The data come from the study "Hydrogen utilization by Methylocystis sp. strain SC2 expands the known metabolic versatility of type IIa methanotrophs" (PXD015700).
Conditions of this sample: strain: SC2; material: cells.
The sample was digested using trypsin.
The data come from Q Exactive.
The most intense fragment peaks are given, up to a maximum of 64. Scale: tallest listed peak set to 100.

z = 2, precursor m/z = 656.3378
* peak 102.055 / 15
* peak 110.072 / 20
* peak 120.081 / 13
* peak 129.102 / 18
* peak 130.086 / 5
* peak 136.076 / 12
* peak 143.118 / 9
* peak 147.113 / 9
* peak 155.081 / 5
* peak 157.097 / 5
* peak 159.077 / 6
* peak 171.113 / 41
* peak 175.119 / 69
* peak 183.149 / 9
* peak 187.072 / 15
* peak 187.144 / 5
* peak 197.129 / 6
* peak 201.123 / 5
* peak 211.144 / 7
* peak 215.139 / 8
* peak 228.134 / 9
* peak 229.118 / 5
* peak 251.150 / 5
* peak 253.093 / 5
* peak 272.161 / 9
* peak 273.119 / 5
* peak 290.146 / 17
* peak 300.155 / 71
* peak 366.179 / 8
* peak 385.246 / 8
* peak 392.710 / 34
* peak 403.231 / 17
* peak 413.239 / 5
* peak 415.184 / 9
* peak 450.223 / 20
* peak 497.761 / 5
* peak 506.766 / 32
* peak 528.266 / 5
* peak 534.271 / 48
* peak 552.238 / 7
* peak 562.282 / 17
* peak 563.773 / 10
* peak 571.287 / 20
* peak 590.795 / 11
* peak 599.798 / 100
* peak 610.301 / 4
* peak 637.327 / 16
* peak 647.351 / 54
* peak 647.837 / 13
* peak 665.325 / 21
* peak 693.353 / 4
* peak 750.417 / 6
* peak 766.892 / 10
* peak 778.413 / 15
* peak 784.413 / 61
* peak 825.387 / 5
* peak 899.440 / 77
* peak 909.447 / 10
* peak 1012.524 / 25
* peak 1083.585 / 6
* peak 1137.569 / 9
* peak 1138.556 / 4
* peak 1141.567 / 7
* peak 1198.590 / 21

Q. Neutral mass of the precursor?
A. From (m/z − 1.00728) × 2 we get 1310.661 Da.

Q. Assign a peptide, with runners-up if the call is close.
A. IGEIDHLMIDR
P(correct): 99%
Not ruled out: n/a

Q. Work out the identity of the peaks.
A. y1 (175.12) | y2 (290.15) | y3 (403.23) | y4 (534.27) | y5 (647.35) | y6 (784.41) | y6++ (392.71) | y7 (899.44) | y7++ (450.22) | y8 (1012.52) | y8++ (506.77) | y9 (1141.57) | y9++ (571.29) | y10 (1198.59) | y10++ (599.80) | b2 (171.11) | b3 (300.16) | b4 (413.24) | b5 (528.27) | b6 (665.33) | b7 (778.41) | b8 (909.45) | b10 (1137.57) | y2-NH3 (273.12) | y8-H2O++ (497.76) | y9-H2O++ (562.28) | y10-H2O++ (590.80) | a2 (143.12) | a3 (272.16) | a4 (385.25) | a6 (637.33) | a7 (750.42) | int(GE-CO) (159.08) | int(GE) (187.07) | int(ID-CO) (201.12) | int(ID) (229.12) | int(HL) (251.15) | int(DH) (253.09) | int(IDH) (366.18) | int(GEID) (415.18) | immonium E (102.06) | immonium H (110.07)